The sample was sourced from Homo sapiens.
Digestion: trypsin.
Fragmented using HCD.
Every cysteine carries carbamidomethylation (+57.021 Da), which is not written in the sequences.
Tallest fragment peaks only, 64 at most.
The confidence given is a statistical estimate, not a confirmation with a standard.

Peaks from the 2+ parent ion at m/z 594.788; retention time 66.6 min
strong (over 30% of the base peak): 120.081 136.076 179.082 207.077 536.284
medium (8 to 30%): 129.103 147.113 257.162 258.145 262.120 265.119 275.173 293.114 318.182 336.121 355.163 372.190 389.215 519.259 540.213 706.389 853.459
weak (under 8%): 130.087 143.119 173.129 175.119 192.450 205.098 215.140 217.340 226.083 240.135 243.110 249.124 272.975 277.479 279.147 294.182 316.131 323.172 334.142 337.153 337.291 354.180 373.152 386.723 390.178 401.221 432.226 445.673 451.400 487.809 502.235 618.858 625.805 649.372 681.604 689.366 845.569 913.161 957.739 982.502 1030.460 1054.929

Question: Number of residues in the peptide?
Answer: Peptide length = 9 residues.

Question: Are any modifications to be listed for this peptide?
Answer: Yes. What should be reported: carbamylation on the N-terminus.

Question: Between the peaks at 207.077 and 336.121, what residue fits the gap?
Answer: Gap 129.044: glutamate (E), residue mass 129.043.

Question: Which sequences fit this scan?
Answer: (+43.01)-YEFGIFNQK
Confidence: 0.99

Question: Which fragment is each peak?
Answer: y1 147.113, y2 275.173, y3 389.215, y4 536.284, y5 649.372, y6 706.389, y7 853.459, y8 982.502, b1 207.077, b2 336.121, b4 540.213, y1-H2O 129.103, y1-NH3 130.087, y2-H2O 257.162, y2-NH3 258.145, y3-NH3 372.190, y4-NH3 519.259, y6-NH3 689.366, a1 179.082, internal FG 205.098, internal NQ 243.110, internal FN 262.120, internal EFG-H2O 316.131, internal FGI 318.182, internal EFG 334.142, internal FNQ 390.178, internal GIFN 432.226, immonium F 120.081, immonium Y 136.076

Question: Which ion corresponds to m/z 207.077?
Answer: You are looking at b1 at m/z 207.077, which corresponds to the first residue (Y), charge 1+.

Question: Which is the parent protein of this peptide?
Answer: Glycogen phosphorylase, brain form (PYGB, P11216), residues 162 to 170 (shared; other genes: 1).